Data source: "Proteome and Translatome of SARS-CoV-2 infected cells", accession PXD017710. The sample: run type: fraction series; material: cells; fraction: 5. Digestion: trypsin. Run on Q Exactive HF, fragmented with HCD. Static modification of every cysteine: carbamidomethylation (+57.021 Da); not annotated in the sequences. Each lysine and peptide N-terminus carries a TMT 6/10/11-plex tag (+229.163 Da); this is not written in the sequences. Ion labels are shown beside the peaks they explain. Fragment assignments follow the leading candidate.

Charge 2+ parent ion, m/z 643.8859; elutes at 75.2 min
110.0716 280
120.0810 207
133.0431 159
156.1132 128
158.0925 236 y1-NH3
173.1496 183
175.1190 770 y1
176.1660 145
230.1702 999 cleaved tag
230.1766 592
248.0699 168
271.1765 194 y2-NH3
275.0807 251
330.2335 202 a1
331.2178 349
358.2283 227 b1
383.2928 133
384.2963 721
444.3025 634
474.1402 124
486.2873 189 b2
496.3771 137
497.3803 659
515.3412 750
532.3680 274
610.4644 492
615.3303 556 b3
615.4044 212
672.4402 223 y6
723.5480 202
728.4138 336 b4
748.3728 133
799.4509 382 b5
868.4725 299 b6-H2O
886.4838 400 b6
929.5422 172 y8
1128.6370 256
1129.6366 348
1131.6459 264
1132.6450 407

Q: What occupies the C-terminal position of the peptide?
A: R (arginine).

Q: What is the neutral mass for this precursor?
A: 1285.757 Da = 2 × (m/z − 1.00728).

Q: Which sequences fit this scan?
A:
1. QQELASLLR - almost certain, 99%

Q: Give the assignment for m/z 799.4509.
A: That peak, m/z 799.4509, is b5: the first 5 residues (QQELA), charge 1+.

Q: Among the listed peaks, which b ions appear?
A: b1, b2, b3, b4, b5 and b6.

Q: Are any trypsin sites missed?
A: None present.

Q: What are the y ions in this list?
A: y1, y6 and y8.